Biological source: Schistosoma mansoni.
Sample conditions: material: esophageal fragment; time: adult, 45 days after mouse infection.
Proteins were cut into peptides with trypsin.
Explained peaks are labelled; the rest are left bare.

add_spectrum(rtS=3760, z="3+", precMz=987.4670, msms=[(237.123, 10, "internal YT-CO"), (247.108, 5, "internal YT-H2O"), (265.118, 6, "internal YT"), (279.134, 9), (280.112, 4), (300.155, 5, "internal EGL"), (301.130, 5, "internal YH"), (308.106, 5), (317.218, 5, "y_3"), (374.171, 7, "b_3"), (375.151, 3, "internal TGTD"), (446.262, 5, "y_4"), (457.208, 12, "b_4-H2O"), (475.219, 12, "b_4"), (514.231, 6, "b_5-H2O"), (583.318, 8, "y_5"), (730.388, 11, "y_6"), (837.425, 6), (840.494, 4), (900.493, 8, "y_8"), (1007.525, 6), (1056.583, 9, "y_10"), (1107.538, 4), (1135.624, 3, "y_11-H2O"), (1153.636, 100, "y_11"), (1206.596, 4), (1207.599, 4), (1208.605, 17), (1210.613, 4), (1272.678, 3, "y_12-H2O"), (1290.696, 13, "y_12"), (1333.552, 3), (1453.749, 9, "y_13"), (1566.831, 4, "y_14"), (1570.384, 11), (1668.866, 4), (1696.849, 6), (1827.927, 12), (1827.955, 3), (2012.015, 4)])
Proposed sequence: [Gln->pyro-Glu]-QVYTGTDSDNGLC[Carbamidomethyl]LYHPGVAVFHEGLK
Assignment confidence: probable
Modifications: cyclisation to pyroglutamate on the N-terminus and carbamidomethylation on C13; Theoretical neutral mass: 2959.3811 Da; Share of listed intensity explained: 69%; Cleavages seen: 12 of 26; From protein: Cysteine and histidine-rich domain (Chord)-containing, zinc binding protein, putative (G4LYA2); Position in protein: 161-187; Stretches of unproven order: Q1-Y3, G5-C13, G18-V19, A20-V21, G25-K27